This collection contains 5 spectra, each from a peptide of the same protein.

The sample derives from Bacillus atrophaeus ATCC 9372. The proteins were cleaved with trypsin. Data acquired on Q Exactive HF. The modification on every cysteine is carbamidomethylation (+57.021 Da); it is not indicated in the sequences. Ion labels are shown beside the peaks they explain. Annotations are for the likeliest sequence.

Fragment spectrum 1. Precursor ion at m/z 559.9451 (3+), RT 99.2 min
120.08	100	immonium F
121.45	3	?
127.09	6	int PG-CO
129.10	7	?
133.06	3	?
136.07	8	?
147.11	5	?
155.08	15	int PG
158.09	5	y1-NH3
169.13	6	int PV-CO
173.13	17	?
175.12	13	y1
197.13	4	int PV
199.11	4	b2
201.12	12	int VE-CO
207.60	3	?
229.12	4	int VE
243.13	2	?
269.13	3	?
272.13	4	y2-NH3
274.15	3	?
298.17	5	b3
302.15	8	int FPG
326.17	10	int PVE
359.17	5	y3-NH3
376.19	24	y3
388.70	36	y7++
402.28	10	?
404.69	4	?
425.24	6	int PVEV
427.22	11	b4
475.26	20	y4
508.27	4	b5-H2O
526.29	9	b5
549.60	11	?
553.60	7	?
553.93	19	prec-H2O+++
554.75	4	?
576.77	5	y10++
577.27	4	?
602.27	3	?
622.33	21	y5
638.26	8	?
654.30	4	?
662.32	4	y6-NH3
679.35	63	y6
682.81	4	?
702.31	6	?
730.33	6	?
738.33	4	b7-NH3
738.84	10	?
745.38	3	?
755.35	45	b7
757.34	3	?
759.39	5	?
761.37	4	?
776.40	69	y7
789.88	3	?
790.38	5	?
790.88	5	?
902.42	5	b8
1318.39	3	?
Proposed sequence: TPVEVNDFPGFVSNR
Estimated confidence: near certain, 99%

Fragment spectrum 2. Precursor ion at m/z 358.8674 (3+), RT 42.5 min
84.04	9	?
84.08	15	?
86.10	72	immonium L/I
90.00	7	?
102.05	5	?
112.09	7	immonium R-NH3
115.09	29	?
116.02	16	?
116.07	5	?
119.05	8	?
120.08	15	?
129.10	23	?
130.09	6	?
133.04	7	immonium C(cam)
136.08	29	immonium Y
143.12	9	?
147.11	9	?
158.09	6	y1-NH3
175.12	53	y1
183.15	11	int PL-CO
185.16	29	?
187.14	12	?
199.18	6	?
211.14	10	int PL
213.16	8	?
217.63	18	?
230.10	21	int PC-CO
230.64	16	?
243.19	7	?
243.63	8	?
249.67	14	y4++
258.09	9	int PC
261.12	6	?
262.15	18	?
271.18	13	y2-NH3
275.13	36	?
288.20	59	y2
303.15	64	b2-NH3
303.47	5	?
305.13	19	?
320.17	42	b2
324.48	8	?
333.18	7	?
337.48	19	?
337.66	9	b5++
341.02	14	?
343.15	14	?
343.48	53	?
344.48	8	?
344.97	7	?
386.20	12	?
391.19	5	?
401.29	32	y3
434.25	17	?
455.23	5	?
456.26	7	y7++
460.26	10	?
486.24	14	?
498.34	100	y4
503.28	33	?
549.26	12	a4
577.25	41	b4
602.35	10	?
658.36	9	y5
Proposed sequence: YRPCPLLR
Estimated confidence: near certain, 99%

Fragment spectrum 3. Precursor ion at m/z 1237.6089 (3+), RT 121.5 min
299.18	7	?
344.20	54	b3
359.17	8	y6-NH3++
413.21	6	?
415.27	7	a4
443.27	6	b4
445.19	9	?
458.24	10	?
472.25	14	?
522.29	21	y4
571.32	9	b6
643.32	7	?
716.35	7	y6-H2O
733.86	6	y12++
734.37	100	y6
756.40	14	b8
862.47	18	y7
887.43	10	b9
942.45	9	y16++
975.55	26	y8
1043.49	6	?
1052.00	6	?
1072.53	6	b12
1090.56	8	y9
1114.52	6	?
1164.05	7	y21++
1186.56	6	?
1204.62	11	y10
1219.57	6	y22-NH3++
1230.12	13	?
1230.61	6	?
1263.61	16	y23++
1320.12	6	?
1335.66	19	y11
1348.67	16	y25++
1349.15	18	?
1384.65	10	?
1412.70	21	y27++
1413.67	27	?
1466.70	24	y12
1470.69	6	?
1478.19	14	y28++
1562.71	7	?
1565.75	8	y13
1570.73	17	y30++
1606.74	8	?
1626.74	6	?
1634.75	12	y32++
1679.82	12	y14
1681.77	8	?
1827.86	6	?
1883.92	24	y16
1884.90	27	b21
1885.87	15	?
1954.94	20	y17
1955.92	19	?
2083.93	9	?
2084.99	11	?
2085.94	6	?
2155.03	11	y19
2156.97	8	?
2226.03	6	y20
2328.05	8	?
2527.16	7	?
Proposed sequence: IMVVGAGQMGAGIAQTAAEAGFNVMMNDLKPDFVEK
Estimated confidence: near certain, 99%

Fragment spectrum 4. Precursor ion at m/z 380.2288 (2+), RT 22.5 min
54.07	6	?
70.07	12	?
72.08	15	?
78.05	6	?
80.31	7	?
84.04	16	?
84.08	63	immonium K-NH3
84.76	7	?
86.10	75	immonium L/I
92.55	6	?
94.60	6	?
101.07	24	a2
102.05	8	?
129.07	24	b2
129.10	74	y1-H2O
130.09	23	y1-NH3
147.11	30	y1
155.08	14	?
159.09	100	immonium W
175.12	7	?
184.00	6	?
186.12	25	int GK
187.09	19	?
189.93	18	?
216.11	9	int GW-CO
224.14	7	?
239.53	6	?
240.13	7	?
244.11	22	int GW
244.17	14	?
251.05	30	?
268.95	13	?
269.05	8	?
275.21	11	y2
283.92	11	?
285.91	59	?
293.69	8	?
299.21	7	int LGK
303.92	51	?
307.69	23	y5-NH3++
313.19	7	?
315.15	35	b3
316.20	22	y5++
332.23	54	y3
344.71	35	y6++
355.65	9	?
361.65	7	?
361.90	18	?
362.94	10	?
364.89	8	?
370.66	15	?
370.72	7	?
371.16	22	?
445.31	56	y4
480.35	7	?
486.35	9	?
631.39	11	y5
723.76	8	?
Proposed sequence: AGWLGKK
Estimated confidence: near certain, 99%

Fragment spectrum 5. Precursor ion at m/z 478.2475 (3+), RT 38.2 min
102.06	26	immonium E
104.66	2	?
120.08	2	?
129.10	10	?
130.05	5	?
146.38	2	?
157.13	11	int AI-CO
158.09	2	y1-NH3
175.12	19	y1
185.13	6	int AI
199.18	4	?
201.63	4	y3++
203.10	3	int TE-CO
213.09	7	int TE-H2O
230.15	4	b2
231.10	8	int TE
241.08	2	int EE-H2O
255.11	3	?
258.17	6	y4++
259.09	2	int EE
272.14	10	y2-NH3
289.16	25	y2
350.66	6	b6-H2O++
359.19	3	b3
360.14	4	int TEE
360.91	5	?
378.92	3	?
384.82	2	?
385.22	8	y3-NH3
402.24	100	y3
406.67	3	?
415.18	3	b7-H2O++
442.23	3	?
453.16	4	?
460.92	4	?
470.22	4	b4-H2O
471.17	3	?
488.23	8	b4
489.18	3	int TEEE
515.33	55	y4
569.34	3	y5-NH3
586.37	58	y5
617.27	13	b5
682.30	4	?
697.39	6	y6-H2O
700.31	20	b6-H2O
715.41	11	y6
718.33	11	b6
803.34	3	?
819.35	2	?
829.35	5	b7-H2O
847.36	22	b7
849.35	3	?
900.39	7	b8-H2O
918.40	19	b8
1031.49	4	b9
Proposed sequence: KTEEETEAIINR
Estimated confidence: near certain, 99%

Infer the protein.
3-hydroxybutyryl-CoA dehydrogenase (BATR1942_10385, A0ABM5LYR4).

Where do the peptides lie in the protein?
IMVVGAGQMGAGIAQTAAEAGFNVMMNDLKPDFVEK (6-41), KTEEETEAIINR (59-70), TPVEVNDFPGFVSNR (177-191), YRPCPLLR (256-263), AGWLGKK (268-274).

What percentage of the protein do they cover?
78 out of 283 residues (28%).